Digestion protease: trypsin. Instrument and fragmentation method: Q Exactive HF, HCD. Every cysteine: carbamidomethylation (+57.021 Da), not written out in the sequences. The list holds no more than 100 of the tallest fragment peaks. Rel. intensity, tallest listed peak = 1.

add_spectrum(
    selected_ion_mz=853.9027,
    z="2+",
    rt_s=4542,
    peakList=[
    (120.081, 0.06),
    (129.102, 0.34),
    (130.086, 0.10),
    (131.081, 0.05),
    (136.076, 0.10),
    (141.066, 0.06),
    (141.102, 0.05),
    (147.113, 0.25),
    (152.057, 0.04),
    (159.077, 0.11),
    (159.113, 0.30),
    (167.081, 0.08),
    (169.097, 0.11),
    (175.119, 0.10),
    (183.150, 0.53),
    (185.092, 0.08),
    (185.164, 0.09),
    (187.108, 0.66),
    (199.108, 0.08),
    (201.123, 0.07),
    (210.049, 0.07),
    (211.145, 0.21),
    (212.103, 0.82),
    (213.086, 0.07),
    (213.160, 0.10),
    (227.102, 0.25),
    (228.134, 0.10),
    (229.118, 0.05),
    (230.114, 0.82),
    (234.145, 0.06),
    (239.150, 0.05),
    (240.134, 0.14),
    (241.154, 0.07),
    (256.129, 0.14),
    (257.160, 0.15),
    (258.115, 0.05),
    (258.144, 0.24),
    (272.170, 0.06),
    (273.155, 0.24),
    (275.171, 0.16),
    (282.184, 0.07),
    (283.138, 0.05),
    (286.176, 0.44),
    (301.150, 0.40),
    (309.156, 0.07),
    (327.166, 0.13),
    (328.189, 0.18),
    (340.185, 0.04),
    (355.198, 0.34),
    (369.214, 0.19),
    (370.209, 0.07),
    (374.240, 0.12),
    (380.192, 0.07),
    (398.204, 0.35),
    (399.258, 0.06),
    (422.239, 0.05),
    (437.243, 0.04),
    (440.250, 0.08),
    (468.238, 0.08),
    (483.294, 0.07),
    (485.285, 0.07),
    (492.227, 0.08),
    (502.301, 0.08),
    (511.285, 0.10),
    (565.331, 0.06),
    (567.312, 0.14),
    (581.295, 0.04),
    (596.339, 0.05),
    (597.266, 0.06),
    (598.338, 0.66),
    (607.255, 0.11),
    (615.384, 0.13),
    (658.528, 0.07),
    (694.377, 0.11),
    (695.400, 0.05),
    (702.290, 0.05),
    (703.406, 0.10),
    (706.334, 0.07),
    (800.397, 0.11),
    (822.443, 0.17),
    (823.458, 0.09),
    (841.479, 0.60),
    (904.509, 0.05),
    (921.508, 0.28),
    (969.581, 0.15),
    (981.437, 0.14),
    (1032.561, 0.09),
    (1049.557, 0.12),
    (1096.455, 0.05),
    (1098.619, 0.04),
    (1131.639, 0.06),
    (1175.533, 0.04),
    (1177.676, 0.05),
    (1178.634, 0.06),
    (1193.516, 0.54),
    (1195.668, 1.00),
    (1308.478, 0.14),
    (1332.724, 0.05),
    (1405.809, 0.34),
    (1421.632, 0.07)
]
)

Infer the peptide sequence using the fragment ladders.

Given a precursor m/z of 853.9027 and a charge of 2+, the neutral mass equals 1705.791 Da.

y ladder from the C-terminus, baseline water + proton = 19.018:
y1 147.113: +128.095 = K
y2 234.145: +87.032 = S
y4 492.227: +258.082 = possibly E + E
y5 607.255: +115.028 = D
y6 706.334: +99.079 = V
y? 981.437: +275.103 = a gap (could be M(+15.99) + Q, in either order)
y? 1096.455: +115.018 = D
y? 1193.516: +97.061 = P
y? 1421.632: +228.116 = a gap (could be D + L/I, or E + V, in either order)
From: last y ion; to: whole peptide (MH+); difference: 285.17 = a gap (could be V + W, in either order)

b ions read from the N-terminal end; the starting point is a proton (1.007):
b2 187.108: +186.101 = a gap (could be S + V, in either order)
b3 286.176: +99.068 = V
b4 399.258: +113.082 = L/I

Across the two ladders, b 399.258 to the complement of y 1193.516: 115.03 = D

That gives <gap 186.101>VLDPD<gap 275.103>VD<gap 258.082>SK; these steps do not settle the rest. I and L are not distinguished.

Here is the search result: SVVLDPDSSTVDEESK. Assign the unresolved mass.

The gap of 186.101 is SV, calculated 186.100.
The gap of 275.103 is SST, calculated 275.112.
The gap of 258.082 is EE, calculated 258.085.
Whole peptide: calculated 1705.789 Da, measured 1705.791.

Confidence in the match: very high, 99%
Peaks accounted for: 129.102 [y1-H2O]; 130.086 [y1-NH3]; 147.113 [y1]; 159.113 [a2]; 169.097 [b2-H2O]; 187.108 [b2]; 234.145 [y2]; 286.176 [b3]; 399.258 [b4]; 492.227 [y4]; 597.266 [y11²⁺]; 607.255 [y5]; 706.334 [y6]; 981.437 [y9]; 1096.455 [y10]; 1193.516 [y11]; 1421.632 [y13]
Probable second peptide in the scan: ASAAPIPEKPEIQVQK (2+, m/z 853.48): 159.077 [b2]; 230.114 [b3]; 275.171 [y2]; 301.150 [b4]; 374.240 [y3]; 398.204 [b5]; 502.301 [y4]; 511.285 [b6]; 615.384 [y5]; 841.479 [y7]; 1098.619 [y9]; 1195.668 [y10]; 1405.809 [y12]